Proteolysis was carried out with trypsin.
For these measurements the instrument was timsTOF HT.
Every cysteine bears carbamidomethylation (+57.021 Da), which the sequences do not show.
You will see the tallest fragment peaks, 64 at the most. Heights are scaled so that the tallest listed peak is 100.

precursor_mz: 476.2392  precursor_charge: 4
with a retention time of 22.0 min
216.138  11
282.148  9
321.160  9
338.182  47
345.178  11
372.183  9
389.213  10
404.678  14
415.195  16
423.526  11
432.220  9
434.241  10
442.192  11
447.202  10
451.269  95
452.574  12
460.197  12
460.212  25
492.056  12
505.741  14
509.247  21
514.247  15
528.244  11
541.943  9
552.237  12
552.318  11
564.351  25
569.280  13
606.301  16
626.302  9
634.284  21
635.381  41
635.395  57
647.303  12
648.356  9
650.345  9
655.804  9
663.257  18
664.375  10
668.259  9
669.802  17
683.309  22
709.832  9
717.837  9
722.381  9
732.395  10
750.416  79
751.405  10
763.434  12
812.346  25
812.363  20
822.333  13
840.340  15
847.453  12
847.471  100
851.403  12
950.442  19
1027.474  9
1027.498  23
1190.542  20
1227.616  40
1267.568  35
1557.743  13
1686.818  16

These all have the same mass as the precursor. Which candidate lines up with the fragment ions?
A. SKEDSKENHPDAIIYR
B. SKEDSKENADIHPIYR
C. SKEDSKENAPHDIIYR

Answer: A (SKEDSKENHPDAIIYR).

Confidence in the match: 0.99
Fragment ions:
| m/z | ion |
|---|---|
| 216.138 | b(2) |
| 321.160 | y(2)-NH3 |
| 338.182 | y(2) |
| 345.178 | b(3) |
| 434.241 | y(3)-NH3 |
| 442.192 | b(4)-H2O |
| 451.269 | y(3) |
| 452.574 | y(11) 3+ |
| 509.247 | KENH internal |
| 528.244 | b(9) 2+ |
| 564.351 | y(4) |
| 634.284 | b(11) 2+ |
| 635.381 | y(5) |
| 669.802 | b(12) 2+ |
| 717.837 | b(13)-NH3 2+ |
| 750.416 | y(6) |
| 847.471 | y(7) |
| 1227.616 | y(10) |
| 1267.568 | b(11) |
| 1686.818 | y(14) |